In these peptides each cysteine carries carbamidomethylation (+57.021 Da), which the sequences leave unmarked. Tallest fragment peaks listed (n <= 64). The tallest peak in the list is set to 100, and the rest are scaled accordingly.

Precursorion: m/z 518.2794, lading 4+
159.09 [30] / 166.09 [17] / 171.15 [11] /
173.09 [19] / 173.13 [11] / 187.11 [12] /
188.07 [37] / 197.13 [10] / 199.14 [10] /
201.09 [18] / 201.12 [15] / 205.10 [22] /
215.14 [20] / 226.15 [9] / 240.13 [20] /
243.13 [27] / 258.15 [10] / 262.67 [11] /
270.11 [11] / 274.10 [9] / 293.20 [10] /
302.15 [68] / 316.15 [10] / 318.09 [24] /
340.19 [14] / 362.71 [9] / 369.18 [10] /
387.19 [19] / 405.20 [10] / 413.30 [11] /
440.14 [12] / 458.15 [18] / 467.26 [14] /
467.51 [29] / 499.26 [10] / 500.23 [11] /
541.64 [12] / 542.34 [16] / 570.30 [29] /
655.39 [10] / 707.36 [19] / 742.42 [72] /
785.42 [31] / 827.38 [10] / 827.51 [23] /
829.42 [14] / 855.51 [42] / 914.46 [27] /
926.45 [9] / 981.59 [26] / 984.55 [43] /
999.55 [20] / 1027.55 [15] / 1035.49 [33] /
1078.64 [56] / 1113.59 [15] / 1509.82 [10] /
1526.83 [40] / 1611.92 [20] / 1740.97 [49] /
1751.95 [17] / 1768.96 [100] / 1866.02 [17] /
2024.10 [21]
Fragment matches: y1 205.10; y2 302.15; y6 829.42; b3 413.30; b4 542.34; b6 742.42; b7 855.51; b8 984.55; b9 1113.59; b12 1526.83; b14 1768.96; b15 1866.02; b4-H2O^2 262.67; b6-H2O^2 362.71; b12-NH3 1509.82; a7 827.51; a14 1740.97; int(LEP) 340.19; int(EEK-H2O) 369.18; int(EEK) 387.19; Imm-W 159.09
First choice: RKKEAELEEKERLEPW (0.99)
Modifications: none | Elemental formula: C91H148N26O29 | Error: -1.0 ppm | Intensity explained: 45% | Bond coverage: 10 of 15 | From protein: Probable Hsp90 co-chaperone cdc37 (cdc-37, O02108) | Species: Caenorhabditis elegans | Measured neutral mass: 2069.088 Da | Order not fixed by the main ion series: R1-K3, A5-E6, E11-R12, L13-E14

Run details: Organism of origin: Caenorhabditis elegans. The sample: strain: syp-4::ha(ie29); gfp::cosa-1(meIs8); genotype: HA-tagged SYP-4, GFP-tagged COSA-1; material: meiotic nuclei from germline; time: young adult (48 hours after L1); medium: peptone-enriched nematode growth medium with E. coli OP50; treatment: bait: anti-HA antibody (SYP-4::HA); extract: anti-HA immunoprecipitation, in-gel digestion. Protein digestion was performed with chymotrypsin.